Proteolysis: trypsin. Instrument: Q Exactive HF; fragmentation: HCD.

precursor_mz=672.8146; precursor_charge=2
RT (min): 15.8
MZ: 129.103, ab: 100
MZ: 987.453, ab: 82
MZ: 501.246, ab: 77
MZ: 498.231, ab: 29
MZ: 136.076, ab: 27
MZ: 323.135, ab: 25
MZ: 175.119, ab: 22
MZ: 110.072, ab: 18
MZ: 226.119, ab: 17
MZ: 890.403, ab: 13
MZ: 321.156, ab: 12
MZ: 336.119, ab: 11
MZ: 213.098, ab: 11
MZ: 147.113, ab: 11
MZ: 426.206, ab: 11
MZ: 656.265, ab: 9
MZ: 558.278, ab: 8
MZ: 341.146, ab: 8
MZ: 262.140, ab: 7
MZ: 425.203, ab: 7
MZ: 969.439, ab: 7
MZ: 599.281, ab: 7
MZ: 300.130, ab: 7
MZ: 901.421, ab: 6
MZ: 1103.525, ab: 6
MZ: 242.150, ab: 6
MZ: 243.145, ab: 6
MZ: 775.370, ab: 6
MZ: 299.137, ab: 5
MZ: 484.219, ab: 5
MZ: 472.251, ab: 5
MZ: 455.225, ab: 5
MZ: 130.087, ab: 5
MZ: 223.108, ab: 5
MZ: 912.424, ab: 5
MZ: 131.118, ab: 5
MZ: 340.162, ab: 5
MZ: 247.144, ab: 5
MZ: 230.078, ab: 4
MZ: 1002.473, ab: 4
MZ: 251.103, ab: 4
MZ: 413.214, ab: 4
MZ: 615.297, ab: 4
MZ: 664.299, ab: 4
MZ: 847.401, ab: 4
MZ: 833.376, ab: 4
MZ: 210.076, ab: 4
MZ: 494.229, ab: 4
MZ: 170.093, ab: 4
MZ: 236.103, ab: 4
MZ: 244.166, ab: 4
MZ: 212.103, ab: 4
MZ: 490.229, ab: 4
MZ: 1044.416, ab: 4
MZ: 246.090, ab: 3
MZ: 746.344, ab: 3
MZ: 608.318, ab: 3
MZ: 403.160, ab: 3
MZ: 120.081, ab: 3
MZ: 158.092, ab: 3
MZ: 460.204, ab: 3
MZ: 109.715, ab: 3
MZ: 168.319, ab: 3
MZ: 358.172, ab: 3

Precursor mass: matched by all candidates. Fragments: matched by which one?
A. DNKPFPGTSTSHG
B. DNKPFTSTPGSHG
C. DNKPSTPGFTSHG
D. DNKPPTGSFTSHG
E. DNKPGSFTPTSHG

The answer is DNKPGSFTPTSHG, option E. Matches (b and y ions) = 10 for A, 10 for B, 10 for C, 10 for D and 15 for E.

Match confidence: 99%
Assigned peaks:
| m/z | ion |
|---|---|
| 110.072 | H immonium |
| 120.081 | F immonium |
| 213.098 | y2 |
| 230.078 | b2 |
| 300.130 | y3 |
| 340.162 | b3-H2O |
| 341.146 | b3-NH3 |
| 358.172 | b3 |
| 455.225 | b4 |
| 490.229 | internal PGSFT |
| 494.229 | y10^2+ |
| 498.231 | y5 |
| 558.278 | y11^2+ |
| 599.281 | b6 |
| 615.297 | y12^2+ |
| 664.299 | p-NH3^2+ |
| 746.344 | b7 |
| 833.376 | y8 |
| 847.401 | b8 |
| 890.403 | y9 |
| 969.439 | y10-H2O |
| 987.453 | y10 |